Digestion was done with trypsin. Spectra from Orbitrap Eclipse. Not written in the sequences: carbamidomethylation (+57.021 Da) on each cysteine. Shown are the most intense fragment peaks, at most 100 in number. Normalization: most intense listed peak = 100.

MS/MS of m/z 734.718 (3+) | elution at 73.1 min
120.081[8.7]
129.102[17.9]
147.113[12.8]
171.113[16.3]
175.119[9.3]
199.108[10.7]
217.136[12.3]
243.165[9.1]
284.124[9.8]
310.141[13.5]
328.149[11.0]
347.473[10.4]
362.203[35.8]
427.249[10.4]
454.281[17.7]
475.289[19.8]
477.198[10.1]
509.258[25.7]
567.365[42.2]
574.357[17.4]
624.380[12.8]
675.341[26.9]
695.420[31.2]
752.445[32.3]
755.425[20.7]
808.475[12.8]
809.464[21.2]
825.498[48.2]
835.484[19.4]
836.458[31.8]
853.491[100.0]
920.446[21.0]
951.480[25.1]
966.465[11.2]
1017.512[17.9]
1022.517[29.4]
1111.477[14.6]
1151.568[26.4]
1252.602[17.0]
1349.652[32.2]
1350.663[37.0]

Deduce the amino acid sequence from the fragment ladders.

The 3+ precursor ion, m/z 734.718, has neutral mass 2201.132 Da.

Stepping through the y ions from the C-terminus, beginning from water plus a proton (19.018):
y1 147.113: +128.095 = K
y3 362.203: +215.090 = tentatively N + T, or Q + S, order unknown
y4 475.289: +113.086 = L/I
y5 574.357: +99.068 = V
y7 836.458: +262.101 = tentatively D + F, order unknown
y8 951.480: +115.022 = D
y9 1022.517: +71.037 = A
y10 1151.568: +129.051 = E
y11 1252.602: +101.034 = T
y12 1349.652: +97.050 = P
The gap from the last y ion to the whole peptide (MH+) is 852.49, which corresponds to a gap of unknown composition

Here is the b series, read from the N-terminus and starting from a proton (1.007):
b 454.281: +453.274 = a gap of unknown composition
b 567.365: +113.084 = L/I
b 695.420: +128.055 = Q
b 752.445: +57.025 = G
b 853.491: +101.046 = T

Partial sequence: <453.274>LQGTPTEAD<262.101>VL<215.090>K. Leu and Ile weigh the same, so both are written L.

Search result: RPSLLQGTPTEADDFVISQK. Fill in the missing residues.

RPSL accounts for the 453.274 gap (calc. 453.270).
DF accounts for the 262.101 gap (calc. 262.095).
SQ accounts for the 215.090 gap (calc. 215.091).
Its calculated mass is 2201.133 Da, and the precursor gives 2201.132.

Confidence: 99%
Marked peaks: 853.49 [b8] | 825.50 [a8] | 567.37 [b5] | 1350.66 [y12 isotope] | 362.20 [y3] | 752.45 [b7] | 1349.65 [y12] | 836.46 [y7] | 695.42 [b6] | 1022.52 [y9] | 675.34 [y12^2+] | 1151.57 [y10] | 951.48 [y8] | 475.29 [y4] | 835.48 [b8-18] | 129.10 [y1-18] | 454.28 [b4] | 574.36 [y5] | 1252.60 [y11] | 171.11 [int. TP-28] | 310.14 [int. PTE-18] | 147.11 [y1] | 328.15 [int. PTE] | 199.11 [int. TP] | 427.25 [b8^2+] | 477.20 [int. DDFV] | 120.08 [imm. F]